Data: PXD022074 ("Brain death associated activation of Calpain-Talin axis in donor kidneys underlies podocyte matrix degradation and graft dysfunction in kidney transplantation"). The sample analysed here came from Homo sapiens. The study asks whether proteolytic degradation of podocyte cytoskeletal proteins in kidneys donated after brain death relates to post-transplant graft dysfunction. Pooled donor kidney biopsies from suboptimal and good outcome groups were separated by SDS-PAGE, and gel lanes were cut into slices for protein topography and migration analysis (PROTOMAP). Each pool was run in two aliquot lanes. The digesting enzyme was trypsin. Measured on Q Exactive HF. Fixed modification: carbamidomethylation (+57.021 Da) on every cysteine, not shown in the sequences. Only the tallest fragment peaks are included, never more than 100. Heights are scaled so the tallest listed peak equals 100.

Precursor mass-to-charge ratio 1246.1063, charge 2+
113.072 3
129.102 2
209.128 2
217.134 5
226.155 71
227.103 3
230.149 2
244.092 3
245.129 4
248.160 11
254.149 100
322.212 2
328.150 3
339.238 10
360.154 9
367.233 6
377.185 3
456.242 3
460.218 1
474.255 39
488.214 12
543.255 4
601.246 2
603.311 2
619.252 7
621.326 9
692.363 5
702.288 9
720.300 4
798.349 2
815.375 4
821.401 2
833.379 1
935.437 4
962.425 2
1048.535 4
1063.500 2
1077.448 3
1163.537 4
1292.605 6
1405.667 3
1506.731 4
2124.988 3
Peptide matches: {"(+26)-NLIPFDQMTIEDLNEAFPETK": 0.85}
Theoretical neutral mass: 2490.1988 Da; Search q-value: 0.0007; Source protein: ATP synthase peripheral stalk subunit d, mitochondrial (ATP5PD, O75947); Protein's organism: Homo sapiens; Neutral mass: 2490.198 Da
Ions assigned: 113.07 = a1, 129.10 = y1-18, 217.13 = int(PF-28), 226.16 = a2, 227.10 = int(PE), 230.15 = y2-18, 244.09 = int(DQ), 245.13 = int(PF), 248.16 = y2, 254.15 = b2, 328.15 = int(PET), 339.24 = a3, 360.15 = int(PFD), 367.23 = b3, 456.24 = y4-18, 474.26 = y4, 488.21 = int(PFDQ), 603.31 = y5-18, 619.25 = int(PFDQM), 621.33 = y5, 692.36 = y6, 720.30 = int(PFDQMT), 821.40 = y7, 935.44 = y8, 1048.54 = y9, 1163.54 = y10, 1292.61 = y11, 1405.67 = y12, 1506.73 = y13, 2124.99 = y18